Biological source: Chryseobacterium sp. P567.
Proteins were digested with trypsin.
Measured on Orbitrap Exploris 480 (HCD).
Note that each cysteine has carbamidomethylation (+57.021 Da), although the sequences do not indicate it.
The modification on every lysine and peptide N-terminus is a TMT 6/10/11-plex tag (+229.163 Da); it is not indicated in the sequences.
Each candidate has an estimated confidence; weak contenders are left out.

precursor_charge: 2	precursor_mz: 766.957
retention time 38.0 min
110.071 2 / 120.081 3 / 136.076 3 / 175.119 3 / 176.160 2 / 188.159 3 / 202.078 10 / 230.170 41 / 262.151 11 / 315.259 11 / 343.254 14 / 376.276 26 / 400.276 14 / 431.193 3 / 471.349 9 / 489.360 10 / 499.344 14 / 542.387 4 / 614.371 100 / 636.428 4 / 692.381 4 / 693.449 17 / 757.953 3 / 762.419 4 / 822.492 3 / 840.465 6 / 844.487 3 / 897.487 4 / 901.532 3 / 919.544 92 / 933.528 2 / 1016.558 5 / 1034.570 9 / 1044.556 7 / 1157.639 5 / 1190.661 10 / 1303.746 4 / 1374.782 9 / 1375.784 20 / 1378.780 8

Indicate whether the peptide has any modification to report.
No.

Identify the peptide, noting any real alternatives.
1) LGVDPEGFIK 0.99

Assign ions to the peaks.
120.08 immonium F | 230.17 whole tag | 315.26 a1 | 343.25 b1 | 376.28 y1 | 400.28 b2 | 431.19 PEGF internal | 471.35 a3 | 489.36 y2 | 499.34 b3 | 614.37 b4 | 636.43 y3 | 693.45 y4 | 757.95 precursor-H2O^2 | 822.49 y5 | 840.47 b6 | 897.49 b7 | 901.53 y6-H2O | 919.54 y6 | 1016.56 y7-H2O | 1034.57 y7 | 1044.56 b8 | 1157.64 b9 | 1190.66 y9

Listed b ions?
b1, b2, b3, b4, b6, b7, b8 and b9.

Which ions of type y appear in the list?
y1, y2, y3, y4, y5, y6, y7 and y9.

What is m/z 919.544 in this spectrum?
It is y6 at m/z 919.544: the last 6 residues (PEGFIK), charge 1+.